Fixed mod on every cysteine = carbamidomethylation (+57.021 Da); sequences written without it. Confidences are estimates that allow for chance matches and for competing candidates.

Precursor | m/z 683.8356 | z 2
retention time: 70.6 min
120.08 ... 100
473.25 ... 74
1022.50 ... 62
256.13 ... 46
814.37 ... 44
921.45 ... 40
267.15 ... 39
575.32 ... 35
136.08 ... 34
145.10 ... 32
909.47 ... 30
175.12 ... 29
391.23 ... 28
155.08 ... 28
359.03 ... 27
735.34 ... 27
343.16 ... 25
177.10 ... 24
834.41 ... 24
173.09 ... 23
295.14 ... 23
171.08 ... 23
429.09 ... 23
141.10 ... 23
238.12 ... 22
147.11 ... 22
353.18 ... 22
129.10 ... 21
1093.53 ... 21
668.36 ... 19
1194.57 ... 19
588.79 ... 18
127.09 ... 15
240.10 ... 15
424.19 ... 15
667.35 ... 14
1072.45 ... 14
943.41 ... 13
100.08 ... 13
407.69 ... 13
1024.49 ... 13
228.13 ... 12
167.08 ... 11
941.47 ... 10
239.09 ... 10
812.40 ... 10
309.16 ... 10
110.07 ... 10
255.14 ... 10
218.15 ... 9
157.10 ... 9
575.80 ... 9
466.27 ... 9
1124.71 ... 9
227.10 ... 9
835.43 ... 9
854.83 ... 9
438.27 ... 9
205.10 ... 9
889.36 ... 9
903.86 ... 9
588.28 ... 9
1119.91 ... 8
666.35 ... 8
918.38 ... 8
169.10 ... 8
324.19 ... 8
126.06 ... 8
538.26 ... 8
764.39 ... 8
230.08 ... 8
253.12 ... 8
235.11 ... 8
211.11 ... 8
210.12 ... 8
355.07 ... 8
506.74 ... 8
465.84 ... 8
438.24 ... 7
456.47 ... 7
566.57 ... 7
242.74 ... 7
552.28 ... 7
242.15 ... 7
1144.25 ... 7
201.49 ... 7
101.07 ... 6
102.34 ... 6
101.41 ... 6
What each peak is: 147.11 -> y1 +K, 391.23 -> y3 +PF, 575.32 -> y5 +PS, 735.34 -> y6 +C, 834.41 -> y7 +V, 921.45 -> y8 +S, 1022.50 -> y9 +T, 1093.53 -> y10 +A, 1194.57 -> y11 +T, 173.09 -> b2 +AT, 129.10 -> y1-H2O, 538.26 -> y10-H2O 2+, 588.79 -> y11-H2O 2+, 155.08 -> b2-H2O, 256.13 -> b3-H2O, 145.10 -> a2, 120.08 -> imm F
Shortlist:
1. ATTATSVCPSPFK	0.99
Modifications: only the fixed ones
Formula: C59H95N15O20S
Theoretical neutral mass: 1365.6599 Da
Precursor mass error: -2.3 ppm
Explained intensity: 36%
Bond coverage: 9 of 12
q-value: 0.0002
Protein: Receptor-type tyrosine-protein phosphatase R (PTPRR, Q15256)
Protein positions: 315-327
Taxon: Homo sapiens
Residues the ladder does not order: A1-T2, P9-S10, P11-F12

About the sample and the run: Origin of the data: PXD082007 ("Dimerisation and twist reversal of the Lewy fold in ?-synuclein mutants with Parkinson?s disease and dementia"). Biological source: Homo sapiens. Conditions of this sample: material: brain; extract: sarkosyl-insoluble fraction; clinical group: Parkinson's disease; method: label-free LC-MS/MS, Q Exactive Plus. Digest: trypsin. Fragmentation technique: HCD.